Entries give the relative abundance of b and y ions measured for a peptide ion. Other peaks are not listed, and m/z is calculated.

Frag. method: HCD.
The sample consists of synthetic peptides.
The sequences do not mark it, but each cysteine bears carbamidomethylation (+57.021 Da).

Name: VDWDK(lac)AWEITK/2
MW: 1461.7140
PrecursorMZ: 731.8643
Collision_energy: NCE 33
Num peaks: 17
147.11 47 y_1
215.10 29 b_2
248.16 72 y_2
361.24 37 y_3
401.18 10 b_3
474.26 3 y_7^2
490.29 47 y_4
516.21 7 b_4
624.82 6 y_9^2
676.37 71 y_5
716.32 4 b_5
747.40 84 y_6
787.36 4 b_6
947.52 68 y_7
1062.55 100 y_8
1248.63 33 y_9
1363.65 24 y_10

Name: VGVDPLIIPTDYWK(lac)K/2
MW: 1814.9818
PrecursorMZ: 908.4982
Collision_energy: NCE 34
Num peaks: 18
147.11 4 y_1
157.10 13 b_2
256.17 7 b_3
347.23 28 y_2
371.19 20 b_4
468.25 7 b_5
505.25 1 y_7^2
533.31 21 y_3
581.33 12 b_6
694.41 9 b_7
696.37 18 y_4
807.50 2 b_8
811.40 7 y_5
912.45 5 y_6
1009.50 100 y_7
1122.58 49 y_8
1348.75 5 y_10
1445.80 15 y_11

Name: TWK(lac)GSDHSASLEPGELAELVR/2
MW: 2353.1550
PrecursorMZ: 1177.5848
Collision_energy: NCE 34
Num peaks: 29
175.12 26 y_1
274.19 4 y_2
288.13 6 b_2
387.27 12 y_3
488.25 6 b_3
516.31 4 y_4
587.35 6 y_5
700.44 11 y_6
804.42 8 y_15^2
829.48 3 y_7
884.39 15 b_7
886.50 4 y_8
933.96 4 y_18^2
971.42 13 b_8
983.55 100 y_9
1034.02 19 y_19^2
1042.46 6 b_9
1112.59 20 y_10
1129.49 6 b_10
1225.68 12 y_11
1242.57 7 b_11
1312.71 28 y_12
1371.62 20 b_12
1383.75 24 y_13
1470.78 31 y_14
1607.84 15 y_15
1722.87 4 y_16
1809.90 2 y_17
1866.92 7 y_18